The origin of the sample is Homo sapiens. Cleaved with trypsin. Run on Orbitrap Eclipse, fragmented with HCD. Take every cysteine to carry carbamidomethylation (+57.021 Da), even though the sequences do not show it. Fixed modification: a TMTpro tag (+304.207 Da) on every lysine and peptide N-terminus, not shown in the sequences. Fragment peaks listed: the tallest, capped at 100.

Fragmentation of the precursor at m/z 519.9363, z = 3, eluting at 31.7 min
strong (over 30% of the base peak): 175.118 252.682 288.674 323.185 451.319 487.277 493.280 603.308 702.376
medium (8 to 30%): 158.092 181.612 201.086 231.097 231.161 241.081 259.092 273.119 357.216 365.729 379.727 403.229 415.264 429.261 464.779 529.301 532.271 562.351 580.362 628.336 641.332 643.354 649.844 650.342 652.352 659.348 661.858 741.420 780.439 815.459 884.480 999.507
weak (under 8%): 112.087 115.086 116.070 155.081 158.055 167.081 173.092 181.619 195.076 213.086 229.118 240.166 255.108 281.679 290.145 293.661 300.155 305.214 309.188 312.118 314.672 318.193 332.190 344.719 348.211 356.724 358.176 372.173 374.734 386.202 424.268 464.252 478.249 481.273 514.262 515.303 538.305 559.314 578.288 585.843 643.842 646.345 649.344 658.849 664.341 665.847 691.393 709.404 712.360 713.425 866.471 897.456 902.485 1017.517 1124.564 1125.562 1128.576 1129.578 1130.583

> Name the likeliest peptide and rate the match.
RDS[+79.9663]IVAELDR (0.99)

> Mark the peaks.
{"imm R-17": 112.087, "y1-17": 158.092, "int AE-28": 173.092, "y1": 175.118, "int AE": 201.086, "int LD": 229.118, "b1^2": 231.161, "y2-17": 273.119, "b2^2": 288.674, "y2": 290.145, "int VAE": 300.155, "intact tag": 305.214, "b3-98^2": 323.185, "b3^2": 372.173, "b4-98^2": 379.727, "y3-17": 386.202, "y3": 403.229, "b5-98^2": 429.261, "b6-98^2": 464.779, "b5^2": 478.249, "parent-98^3": 487.277, "parent-17^3": 514.262, "b7-98^2": 529.301, "y4": 532.271, "b2-17": 559.314, "b7^2": 578.288, "b8-98^2": 585.843, "y5": 603.308, "b9-98^2": 643.354, "y6": 702.376, "y7": 815.459, "y8-98": 884.480, "y9-98": 999.507}

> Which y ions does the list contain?
y1, y2, y3, y4, y5, y6 and y7.

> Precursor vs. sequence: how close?
Calculated m/z: 519.9368; error: -0.9 ppm.

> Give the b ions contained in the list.
b1, b2, b3, b5 and b7.

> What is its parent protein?
Coatomer subunit epsilon (COPE, O14579), residues 97 to 106.